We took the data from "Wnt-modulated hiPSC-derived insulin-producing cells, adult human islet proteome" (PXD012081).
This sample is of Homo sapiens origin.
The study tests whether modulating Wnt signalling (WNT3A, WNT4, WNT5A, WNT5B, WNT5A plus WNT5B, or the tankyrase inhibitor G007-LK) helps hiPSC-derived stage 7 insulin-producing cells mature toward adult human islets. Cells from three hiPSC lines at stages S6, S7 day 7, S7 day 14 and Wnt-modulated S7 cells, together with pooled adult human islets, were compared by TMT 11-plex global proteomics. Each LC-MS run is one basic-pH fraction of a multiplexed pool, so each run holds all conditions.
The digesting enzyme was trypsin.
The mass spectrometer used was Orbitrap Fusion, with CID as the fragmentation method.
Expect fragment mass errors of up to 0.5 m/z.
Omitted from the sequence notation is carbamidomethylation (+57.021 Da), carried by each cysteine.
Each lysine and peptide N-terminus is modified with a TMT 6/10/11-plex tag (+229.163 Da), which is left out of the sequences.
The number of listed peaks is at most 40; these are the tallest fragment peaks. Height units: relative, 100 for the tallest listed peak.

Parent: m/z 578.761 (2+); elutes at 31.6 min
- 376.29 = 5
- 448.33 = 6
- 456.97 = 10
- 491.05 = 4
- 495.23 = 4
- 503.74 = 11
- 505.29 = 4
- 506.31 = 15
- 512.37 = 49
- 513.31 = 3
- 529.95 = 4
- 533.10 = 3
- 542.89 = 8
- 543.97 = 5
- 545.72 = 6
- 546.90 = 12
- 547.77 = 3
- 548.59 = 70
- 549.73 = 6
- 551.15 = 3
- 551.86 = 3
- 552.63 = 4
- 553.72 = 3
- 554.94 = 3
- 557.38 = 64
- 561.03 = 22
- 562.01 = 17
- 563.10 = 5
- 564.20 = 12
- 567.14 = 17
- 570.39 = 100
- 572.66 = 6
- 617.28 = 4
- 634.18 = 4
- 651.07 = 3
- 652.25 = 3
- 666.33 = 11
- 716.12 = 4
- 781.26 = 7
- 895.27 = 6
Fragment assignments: 376.29: y3, 491.05: y4, 651.07: y5, 506.31: b2, 666.33: b3, 781.26: b4, 895.27: b5, 634.18: y5-NH3
Potential peptides:
1) YICDNQD (confidence 0.50)
Neutral mass: 1155.507 Da